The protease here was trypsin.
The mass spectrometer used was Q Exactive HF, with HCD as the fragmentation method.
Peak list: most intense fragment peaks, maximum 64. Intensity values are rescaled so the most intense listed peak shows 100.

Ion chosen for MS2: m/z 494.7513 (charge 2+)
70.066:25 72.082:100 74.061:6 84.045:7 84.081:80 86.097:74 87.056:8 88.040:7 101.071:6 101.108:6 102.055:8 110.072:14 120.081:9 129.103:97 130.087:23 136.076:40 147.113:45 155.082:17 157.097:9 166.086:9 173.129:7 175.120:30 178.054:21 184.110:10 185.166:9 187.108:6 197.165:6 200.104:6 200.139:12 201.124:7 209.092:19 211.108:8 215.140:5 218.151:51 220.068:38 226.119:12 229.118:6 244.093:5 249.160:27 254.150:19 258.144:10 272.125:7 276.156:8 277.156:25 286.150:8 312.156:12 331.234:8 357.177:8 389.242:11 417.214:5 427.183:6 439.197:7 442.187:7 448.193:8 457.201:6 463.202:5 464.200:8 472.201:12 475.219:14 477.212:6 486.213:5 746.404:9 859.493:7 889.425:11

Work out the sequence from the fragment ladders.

The 2+ precursor ion, m/z 494.7513, has neutral mass 987.488 Da.

y series | from C-terminus | start H2O + H+ (19.018):
y1 147.113: +128.095 = K
y2 276.156: +129.043 = E
y3 389.242: +113.086 = L/I
y? 889.425: +500.183 = an unresolved gap
The whole peptide (MH+) lies 99.07 above the last y ion, matching V

b series, N-terminal residue first, counted from a proton (1.007):
b? 157.097: +156.090 = possibly R, or G + V (order not shown)
b? 272.125: +115.028 = D

b 157.097 plus y 889.425 differs from the neutral mass plus two protons by 57.02 = G
b 272.125 plus y 389.242 differs from the neutral mass plus two protons by 328.14 = an unresolved gap

The steps fix VGD[gap 328.14]LEK, where a mass stands for residues that they leave open. Read L as L or I.

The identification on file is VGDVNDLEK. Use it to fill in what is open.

The gap of 328.14 is VND, calculated 328.138.
The whole peptide comes to 987.487 Da, against 987.488 measured.

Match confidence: confident
Peak labels:
72.082 → V immonium
129.103 → a2
84.081 → K-NH3 immonium
86.097 → L/I immonium
147.113 → y1
130.087 → y1-NH3
472.201 → internal NDLE
889.425 → y8
389.242 → y3
258.144 → y2-H2O
157.097 → b2
102.055 → E immonium
87.056 → N immonium
276.156 → y2
272.125 → b3
88.040 → D immonium
84.045 → E-H2O immonium
101.108 → K immonium